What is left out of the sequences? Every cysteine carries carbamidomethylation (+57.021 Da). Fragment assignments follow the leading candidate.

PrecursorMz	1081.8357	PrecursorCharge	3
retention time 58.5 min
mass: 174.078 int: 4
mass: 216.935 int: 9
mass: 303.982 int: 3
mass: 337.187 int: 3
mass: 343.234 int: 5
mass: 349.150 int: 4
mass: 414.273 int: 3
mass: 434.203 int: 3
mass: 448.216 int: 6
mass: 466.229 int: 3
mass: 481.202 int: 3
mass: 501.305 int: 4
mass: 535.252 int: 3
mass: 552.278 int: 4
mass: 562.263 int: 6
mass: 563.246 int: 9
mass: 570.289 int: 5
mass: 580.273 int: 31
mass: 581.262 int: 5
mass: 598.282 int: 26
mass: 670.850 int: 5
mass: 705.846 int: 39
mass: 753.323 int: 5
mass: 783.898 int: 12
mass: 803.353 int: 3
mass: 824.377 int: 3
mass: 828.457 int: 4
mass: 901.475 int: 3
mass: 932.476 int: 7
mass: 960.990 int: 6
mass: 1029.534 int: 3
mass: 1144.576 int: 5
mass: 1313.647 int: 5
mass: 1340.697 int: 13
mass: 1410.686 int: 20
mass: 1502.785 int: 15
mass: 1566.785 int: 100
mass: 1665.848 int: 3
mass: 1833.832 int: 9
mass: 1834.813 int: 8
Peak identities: 705.846 (y13²⁺), 753.323 (b15²⁺), 828.457 (y7), 1313.647 (y12), 1410.686 (y13), 1833.832 (b18)
Proposed sequence: ADGETASDSESRVEAVTQPPSADDTPEVLNR [uncertain, 60%]
Looks chimeric with: DQGPTVPEPVDQGPM(+15.99)VSAPVK (2+), giving 343.234 (y3), 414.273 (y4), 501.305 (y5), 598.282 (b6), 824.377 (b8), 901.475 (y9), 1029.534 (y10), 1566.785 (y15), 1665.848 (y16)

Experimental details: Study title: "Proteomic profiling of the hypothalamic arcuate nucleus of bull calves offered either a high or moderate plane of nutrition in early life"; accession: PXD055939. The specimen is from Bos taurus. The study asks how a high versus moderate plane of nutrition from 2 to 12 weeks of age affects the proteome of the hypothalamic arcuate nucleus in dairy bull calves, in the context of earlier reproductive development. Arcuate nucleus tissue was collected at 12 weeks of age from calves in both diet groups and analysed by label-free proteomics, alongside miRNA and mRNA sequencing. Experimental condition: material: hypothalamic arcuate nucleus. Digest: trypsin. The mass spectrometer used was Q Exactive HF, with HCD as the fragmentation method.